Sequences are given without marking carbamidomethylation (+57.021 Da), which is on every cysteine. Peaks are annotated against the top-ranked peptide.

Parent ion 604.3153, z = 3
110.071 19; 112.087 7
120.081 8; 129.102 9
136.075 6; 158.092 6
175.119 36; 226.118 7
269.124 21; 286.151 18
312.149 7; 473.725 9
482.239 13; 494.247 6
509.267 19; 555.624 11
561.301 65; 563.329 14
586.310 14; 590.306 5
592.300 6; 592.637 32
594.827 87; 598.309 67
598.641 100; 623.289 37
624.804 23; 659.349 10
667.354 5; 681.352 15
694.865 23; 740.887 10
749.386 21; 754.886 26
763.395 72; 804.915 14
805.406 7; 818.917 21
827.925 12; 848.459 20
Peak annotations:
* 598.641 = prec-NH3+++
* 594.827 = y10++
* 763.395 = y13++
* 598.309 = prec-H2O+++
* 561.301 = y14+++
* 623.289 = b5+
* 175.119 = y1+
* 754.886 = b13++
* 694.865 = y12++
* 624.804 = b11++
* 269.124 = b2-NH3+
* 818.917 = b14++
* 749.386 = y6+
* 848.459 = y7+
* 509.267 = y13+++
* 110.071 = H immonium
* 286.151 = b2+
* 681.352 = b12++
* 563.329 = y4+
* 586.310 = y10-NH3++
* 482.239 = b8++
* 659.349 = y11++
* 473.725 = b8-NH3++
* 120.081 = F immonium
* 112.087 = R-NH3 immonium
* 312.149 = b5++
* 494.247 = b4+
* 158.092 = y1-NH3+
Candidate sequences:
1) Q[Deamidated]RHAEPSRVGELFQR (99%)
PTMs: deamidation on Q1
Formula: C77H123N27O24
Precursor mass error: +0.4 ppm
Intensity explained: 86%
Backbone bonds with an ion: 11 of 14
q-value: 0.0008
Precursor neutral mass: 1809.924 Da
Stretches of unproven order: P6-R8, G10-E11

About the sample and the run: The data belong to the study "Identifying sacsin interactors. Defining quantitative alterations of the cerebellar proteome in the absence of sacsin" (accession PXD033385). The study's record names Homo sapiens and Mus musculus. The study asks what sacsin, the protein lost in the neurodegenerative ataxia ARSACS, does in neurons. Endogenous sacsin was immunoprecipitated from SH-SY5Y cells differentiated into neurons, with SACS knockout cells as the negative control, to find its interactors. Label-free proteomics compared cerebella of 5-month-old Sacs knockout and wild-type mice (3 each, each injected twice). Conditions of this sample: strain: C57BL/6; material: cerebellum; genotype: wild type; extract: whole tissue lysate (8 M urea); method: Orbitrap Exploris 480. Cleavage enzyme: trypsin. The fragments were produced by HCD.